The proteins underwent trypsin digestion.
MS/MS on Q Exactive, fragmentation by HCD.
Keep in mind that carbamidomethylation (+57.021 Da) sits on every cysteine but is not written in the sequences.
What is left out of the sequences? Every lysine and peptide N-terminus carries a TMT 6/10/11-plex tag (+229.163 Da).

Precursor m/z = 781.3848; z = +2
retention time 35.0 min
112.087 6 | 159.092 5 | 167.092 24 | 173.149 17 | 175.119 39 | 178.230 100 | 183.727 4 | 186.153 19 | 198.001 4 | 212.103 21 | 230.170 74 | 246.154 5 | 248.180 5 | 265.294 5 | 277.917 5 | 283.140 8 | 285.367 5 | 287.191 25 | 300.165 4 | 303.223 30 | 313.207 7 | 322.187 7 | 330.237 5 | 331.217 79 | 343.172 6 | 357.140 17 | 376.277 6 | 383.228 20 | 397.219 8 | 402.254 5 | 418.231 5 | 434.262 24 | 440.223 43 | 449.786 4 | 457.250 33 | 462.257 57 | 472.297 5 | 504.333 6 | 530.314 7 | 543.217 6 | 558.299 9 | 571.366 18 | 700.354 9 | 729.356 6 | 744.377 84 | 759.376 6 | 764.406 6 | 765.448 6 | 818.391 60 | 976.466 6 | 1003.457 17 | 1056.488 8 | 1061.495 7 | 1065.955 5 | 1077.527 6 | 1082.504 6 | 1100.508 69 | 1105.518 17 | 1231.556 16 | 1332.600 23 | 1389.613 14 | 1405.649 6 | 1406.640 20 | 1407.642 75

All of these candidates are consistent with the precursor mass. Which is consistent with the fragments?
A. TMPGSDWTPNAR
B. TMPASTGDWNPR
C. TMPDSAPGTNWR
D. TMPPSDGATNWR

A, namely TMPGSDWTPNAR. Matched ions (b and y): 12 for A, 6 for B, 6 for C and 6 for D.

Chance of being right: 99%
Assignments: immonium R-NH3 112.087, immonium W 159.092, y1 175.119, internal-PN 212.103, cleaved tag 230.170, y2 246.154, internal-PNA 283.140, a1 303.223, b1 331.217, y3-NH3 343.172, internal-PGSD 357.140, a2 434.262, y4-NH3 440.223, y4 457.250, b2 462.257, internal-PGSDW 543.217, y5 558.299, y6 744.377, b6 818.391, y9 1003.457, a8 1077.527, y10-H2O 1082.504, y10 1100.508, b8 1105.518, y11 1231.556